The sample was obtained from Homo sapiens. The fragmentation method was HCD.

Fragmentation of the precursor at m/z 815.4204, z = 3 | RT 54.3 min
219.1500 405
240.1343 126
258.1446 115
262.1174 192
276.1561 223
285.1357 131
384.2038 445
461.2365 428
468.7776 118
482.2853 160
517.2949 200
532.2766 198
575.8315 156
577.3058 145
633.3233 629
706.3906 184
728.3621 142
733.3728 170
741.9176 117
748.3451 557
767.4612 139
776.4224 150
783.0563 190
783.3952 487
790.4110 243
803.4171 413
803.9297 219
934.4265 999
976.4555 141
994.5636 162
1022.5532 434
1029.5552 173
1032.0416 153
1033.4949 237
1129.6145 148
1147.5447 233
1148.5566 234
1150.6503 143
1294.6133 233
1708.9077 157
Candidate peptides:
1. VFHTNRGPIKFNVWDTAGQEK (99%)
Mods: none
Bond coverage: 12 of 20
Measured neutral mass: 2443.239 Da
Identified fragments:
219.1500 405 a2
240.1343 126 ?
258.1446 115 y2-H2O
262.1174 192 FN internal
276.1561 223 y2
285.1357 131 FH internal
384.2038 445 b3
461.2365 428 y4
468.7776 118 ?
482.2853 160 ?
517.2949 200 ?
532.2766 198 y5
575.8315 156 b10^2+
577.3058 145 ?
633.3233 629 y6
706.3906 184 b12^2+
728.3621 142 ?
733.3728 170 y19^3+
741.9176 117 ?
748.3451 557 y7
767.4612 139 ?
776.4224 150 ?
783.0563 190 ?
783.3952 487 ?
790.4110 243 ?
803.4171 413 ?
803.9297 219 ?
934.4265 999 y8
976.4555 141 ?
994.5636 162 a9
1022.5532 434 b9
1029.5552 173 ?
1032.0416 153 ?
1033.4949 237 y9
1129.6145 148 ?
1147.5447 233 y10
1148.5566 234 y10 isotope
1150.6503 143 b10
1294.6133 233 y11
1708.9077 157 ?